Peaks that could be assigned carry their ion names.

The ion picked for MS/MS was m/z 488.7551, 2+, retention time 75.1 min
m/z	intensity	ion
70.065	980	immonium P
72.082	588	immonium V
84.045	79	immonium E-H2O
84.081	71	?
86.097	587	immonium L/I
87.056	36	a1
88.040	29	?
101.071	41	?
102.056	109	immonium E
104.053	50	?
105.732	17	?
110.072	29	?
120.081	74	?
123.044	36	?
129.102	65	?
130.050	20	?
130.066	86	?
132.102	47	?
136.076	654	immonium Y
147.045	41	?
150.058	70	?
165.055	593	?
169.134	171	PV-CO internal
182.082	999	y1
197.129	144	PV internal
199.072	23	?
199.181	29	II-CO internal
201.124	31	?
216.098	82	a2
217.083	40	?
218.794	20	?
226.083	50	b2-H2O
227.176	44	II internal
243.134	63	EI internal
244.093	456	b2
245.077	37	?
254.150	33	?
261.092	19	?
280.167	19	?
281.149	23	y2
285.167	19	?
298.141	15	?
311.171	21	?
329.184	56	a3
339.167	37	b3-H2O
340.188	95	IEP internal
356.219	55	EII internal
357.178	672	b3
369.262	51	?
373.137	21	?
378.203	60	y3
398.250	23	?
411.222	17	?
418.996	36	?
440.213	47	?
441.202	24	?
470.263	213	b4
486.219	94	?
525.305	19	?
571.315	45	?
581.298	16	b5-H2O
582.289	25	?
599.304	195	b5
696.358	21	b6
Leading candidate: NEIIEPVY, probability 99%
Molecular formula: C45H69N9O15 | Theoretical neutral mass: 975.4913 Da | Explained intensity: 77% | Bonds covered: 6 of 7 | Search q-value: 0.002 | Taxon: Homo sapiens | Observed mass: 975.496 Da | Order taken from the database: N1-E2

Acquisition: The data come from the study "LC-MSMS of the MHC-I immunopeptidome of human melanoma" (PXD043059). Species sampled: Homo sapiens. Sample conditions: extract: MHC class I immunoprecipitated peptides. The experiment did not involve protease digestion of the sample. MS instrument: orbitrap.